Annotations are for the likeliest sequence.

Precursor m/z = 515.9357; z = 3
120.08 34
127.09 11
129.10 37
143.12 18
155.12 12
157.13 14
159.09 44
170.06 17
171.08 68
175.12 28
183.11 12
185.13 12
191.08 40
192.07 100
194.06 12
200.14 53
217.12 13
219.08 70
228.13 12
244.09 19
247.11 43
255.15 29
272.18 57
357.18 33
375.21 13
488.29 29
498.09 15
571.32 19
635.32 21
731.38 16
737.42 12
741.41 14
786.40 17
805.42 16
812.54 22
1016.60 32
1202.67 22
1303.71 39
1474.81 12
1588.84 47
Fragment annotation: {"y1": 175.12, "y4": 488.29, "y5": 635.32, "y7": 805.42, "b2": 185.13, "y5-CH4SO": 571.32, "a2": 157.13}
Interpretation: IAEEAGAVAVM(+15.99)ALER
Conf.: 0.90
Mods: oxidation on M11
Formula: C65H112N18O23S
Mass error: -1.0 ppm
Backbone bonds with an ion: 5 of 14
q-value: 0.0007
Protein's organism: Bacillus subtilis
Measured neutral mass: 1544.785 Da
Residues the ladder does not order: I1-A2, E3-V8, A9-V10, A12-E14

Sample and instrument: Sample origin: Bacillus subtilis subsp. subtilis str. 168. The sample: strain: 168. Peptides were produced with trypsin as the protease. These spectra were measured on Q Exactive.